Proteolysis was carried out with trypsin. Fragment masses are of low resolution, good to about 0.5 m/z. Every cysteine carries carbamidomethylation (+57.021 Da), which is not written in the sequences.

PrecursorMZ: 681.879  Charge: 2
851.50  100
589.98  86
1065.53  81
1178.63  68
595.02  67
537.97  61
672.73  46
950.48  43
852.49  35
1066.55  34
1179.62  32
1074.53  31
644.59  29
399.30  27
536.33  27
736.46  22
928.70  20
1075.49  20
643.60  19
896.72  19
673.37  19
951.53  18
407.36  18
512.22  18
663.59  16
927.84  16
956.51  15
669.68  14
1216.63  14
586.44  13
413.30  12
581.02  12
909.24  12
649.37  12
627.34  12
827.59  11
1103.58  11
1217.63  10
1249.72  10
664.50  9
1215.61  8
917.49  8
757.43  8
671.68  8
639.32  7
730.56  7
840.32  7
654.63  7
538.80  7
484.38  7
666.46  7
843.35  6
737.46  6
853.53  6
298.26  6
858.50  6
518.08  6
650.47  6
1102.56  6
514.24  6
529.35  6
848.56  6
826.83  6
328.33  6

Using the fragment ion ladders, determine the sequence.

Precursor at m/z 681.879 and 2+, hence neutral mass 1361.743 Da.

y series, read from the C-terminus, beginning at water plus a proton (19.018):
y? 407.36: +388.34 = a stretch that the mass alone does not identify
y? 536.33: +128.97 = E
y? 649.37: +113.04 = L/I
y? 736.46: +87.09 = S
y? 851.50: +115.04 = D
y? 950.48: +98.98 = V
y? 1065.53: +115.05 = D
y? 1178.63: +113.10 = L/I
y? 1249.72: +71.09 = A
Delta mass, final y ion to intact peptide (MH+): 113.03 = L/I

b ions in order from the N-terminus, measured from a proton (1.007):
b? 298.26: +297.25 = possibly C(+57.02) + H
b? 413.30: +115.04 = D
b? 512.22: +98.92 = V
b? 627.34: +115.12 = D
b? 827.59: +200.25 = possibly A + E, or L/I + S, or T + V
b? 956.51: +128.92 = E
b? 1103.58: +147.07 = F
b? 1216.63: +113.05 = L/I
Gap from the last b ion to MH+ - H2O: 128.11 = K/Q

The peptide assignment is IAIDVDSLEFLK, for which the calculated mass is 1361.744 Da. Telling L from I or K from Q takes more than these masses.

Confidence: 99%
Marked peaks: 407.36 y3+, 536.33 y4+, 649.37 y5+, 736.46 y6+, 851.50 y7+, 950.48 y8+, 1065.53 y9+, 1178.63 y10+, 589.98 y10++, 1249.72 y11+, 298.26 b3+, 413.30 b4+, 512.22 b5+, 627.34 b6+, 827.59 b8+, 956.51 b9+, 1103.58 b10+, 1216.63 b11+, 581.02 y10-H2O++, 484.38 a5+, 672.73 p-H2O++, 650.47 y5+ 13C, 737.46 y6+ 13C, 852.49 y7+ 13C, 951.53 y8+ 13C, 1066.55 y9+ 13C, 1179.62 y10+ 13C, 1217.63 b11+ 13C